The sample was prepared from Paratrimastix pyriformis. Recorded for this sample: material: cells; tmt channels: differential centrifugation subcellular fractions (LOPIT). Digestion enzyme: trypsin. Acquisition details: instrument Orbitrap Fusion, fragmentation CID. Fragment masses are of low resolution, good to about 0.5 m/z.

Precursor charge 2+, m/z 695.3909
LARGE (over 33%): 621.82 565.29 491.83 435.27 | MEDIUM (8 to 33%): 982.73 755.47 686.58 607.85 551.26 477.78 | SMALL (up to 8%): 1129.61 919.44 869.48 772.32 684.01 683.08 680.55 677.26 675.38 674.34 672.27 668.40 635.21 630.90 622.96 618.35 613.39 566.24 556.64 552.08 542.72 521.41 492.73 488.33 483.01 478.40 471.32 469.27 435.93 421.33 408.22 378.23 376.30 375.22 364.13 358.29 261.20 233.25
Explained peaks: y2 261.20, y3 408.22, b5²⁺ 435.27, b2 471.32, b6²⁺ 491.83, b7²⁺ 565.29, b8²⁺ 621.82, prec-H2O²⁺ 686.58, b4 755.47, y6 772.32, b5 869.48, b6 982.73, b7 1129.61
Proposed peptides:
#1 (+229.16)-QIFHNIFLE (high, 99%)
Mods: a TMT 6/10/11-plex tag on the N-terminus
Calculated mass: 1388.7655 Da
Mass error: +1.2 ppm
Explained intensity: 74%
Cleavages seen: 7 of 8
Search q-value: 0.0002
Species: Paratrimastix pyriformis
Measured neutral mass: 1388.767 Da
Residues the ladder does not order: Q1-I2